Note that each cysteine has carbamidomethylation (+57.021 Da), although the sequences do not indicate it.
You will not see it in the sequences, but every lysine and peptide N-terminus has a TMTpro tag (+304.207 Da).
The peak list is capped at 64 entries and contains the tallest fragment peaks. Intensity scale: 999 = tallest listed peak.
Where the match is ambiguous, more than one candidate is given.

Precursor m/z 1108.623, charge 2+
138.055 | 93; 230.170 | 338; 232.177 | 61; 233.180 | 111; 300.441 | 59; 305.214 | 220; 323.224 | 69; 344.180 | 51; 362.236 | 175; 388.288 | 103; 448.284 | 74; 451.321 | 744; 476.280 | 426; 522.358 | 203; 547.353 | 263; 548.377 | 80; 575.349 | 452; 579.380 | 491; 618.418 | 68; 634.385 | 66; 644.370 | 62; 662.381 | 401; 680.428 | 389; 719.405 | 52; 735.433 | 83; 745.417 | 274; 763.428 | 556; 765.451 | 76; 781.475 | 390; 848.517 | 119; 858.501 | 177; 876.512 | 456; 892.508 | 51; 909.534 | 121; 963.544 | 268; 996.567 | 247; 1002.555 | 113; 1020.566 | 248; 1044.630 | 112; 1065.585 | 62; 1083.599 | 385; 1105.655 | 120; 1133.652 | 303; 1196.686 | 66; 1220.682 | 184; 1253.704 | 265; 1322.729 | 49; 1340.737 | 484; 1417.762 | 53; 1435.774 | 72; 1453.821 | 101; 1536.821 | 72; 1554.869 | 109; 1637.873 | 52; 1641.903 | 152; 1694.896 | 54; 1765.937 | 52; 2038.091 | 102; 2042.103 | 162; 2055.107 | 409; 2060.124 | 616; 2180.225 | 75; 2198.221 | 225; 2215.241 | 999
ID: GNVSTISGLSSQTTGAK - 0.99
Explained intensity: 72% | Protein match: Neurobeachin (NBEA, Q8NFP9) | Taxon: Homo sapiens | Order not shown by the fragments: none
Marked peaks: y1+ = 451.321, b5+ = 763.428, y3+ = 579.380, y11+ = 1340.737, b6+ = 876.512, b3+ = 575.349, b2+ = 476.280, b4+ = 662.381, y5+ = 781.475, y4+ = 680.428, y8+ = 1083.599, b9+ = 1133.652, b5-H2O+ = 745.417, b7+ = 963.544, y10+ = 1253.704, a3+ = 547.353, b8+ = 1020.566, y7+ = 996.567, whole tag = 305.214, y2+ = 522.358, b10+ = 1220.682, b6-H2O+ = 858.501, b1+ = 362.236, y14+ = 1641.903, y6+ = 909.534, a9+ = 1105.655, a6+ = 848.517, b8-H2O+ = 1002.555, y13+ = 1554.869, y12+ = 1453.821, a5+ = 735.433, a2+ = 448.284, b12+ = 1435.774, b13+ = 1536.821, y9+ = 1196.686, a4+ = 634.385, b4-H2O+ = 644.370, y8-H2O+ = 1065.585, b15+ = 1694.896, b12-H2O+ = 1417.762, b14+ = 1637.873, b16+ = 1765.937, y6-NH3+ = 892.508, y11-H2O+ = 1322.729

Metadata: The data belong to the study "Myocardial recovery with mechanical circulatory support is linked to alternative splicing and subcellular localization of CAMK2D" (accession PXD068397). Species sampled: Homo sapiens. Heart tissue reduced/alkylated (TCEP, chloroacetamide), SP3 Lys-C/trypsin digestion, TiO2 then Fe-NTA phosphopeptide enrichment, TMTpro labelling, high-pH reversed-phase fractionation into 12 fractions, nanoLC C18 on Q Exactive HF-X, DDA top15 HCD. Cleaved with trypsin. The mass spectrometer used for acquisition was Q Exactive HF-X. Multiply charged fragments may be listed at their singly charged m/z, since the data were charge-deconvoluted.